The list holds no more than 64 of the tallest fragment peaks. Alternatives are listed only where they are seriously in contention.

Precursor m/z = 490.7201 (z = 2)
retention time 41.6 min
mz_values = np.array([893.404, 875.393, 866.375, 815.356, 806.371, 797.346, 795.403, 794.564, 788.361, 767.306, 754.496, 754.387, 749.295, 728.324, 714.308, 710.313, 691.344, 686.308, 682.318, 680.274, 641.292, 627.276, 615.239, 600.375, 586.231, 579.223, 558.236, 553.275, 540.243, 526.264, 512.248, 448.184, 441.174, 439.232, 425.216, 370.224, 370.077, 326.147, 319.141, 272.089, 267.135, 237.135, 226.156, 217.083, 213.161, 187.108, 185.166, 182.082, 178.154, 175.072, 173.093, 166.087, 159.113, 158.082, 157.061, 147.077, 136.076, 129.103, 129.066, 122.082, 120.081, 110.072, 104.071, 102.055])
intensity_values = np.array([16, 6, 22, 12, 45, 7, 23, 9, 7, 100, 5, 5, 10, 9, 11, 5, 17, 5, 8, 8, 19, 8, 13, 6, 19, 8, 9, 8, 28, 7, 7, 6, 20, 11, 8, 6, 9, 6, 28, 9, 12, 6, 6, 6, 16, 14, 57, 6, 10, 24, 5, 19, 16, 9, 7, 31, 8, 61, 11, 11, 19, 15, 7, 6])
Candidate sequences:
#1 SSDSTHVTF - very strong
Theoretical neutral mass: 979.4247 Da
Explained intensity: 33%
Bonds covered: 6 of 8
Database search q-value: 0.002
Precursor neutral mass: 979.426 Da
Stretches of unproven order: S4-H6
Explained peaks:
110.07,imm. H
120.08,imm. F
147.08,a2+
157.06,b2-H2O+
166.09,y1+
175.07,b2+
267.14,y2+
272.09,b3-H2O+
326.15,internal STH
425.22,internal STHV
439.23,internal THVT
441.17,internal DSTH
615.24,b6+
691.34,y6+
714.31,b7+
788.36,y7-H2O+
797.35,b8-H2O+
806.37,y7+
815.36,b8+
875.39,y8-H2O+
893.40,y8+

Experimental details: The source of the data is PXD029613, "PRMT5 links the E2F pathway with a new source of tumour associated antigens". In terms of species, the sample is from Homo sapiens. The sample: strain: HCT116; material: colon cancer cells. The peptides were analyzed without enzymatic digestion. Spectra were acquired on Orbitrap Fusion Lumos.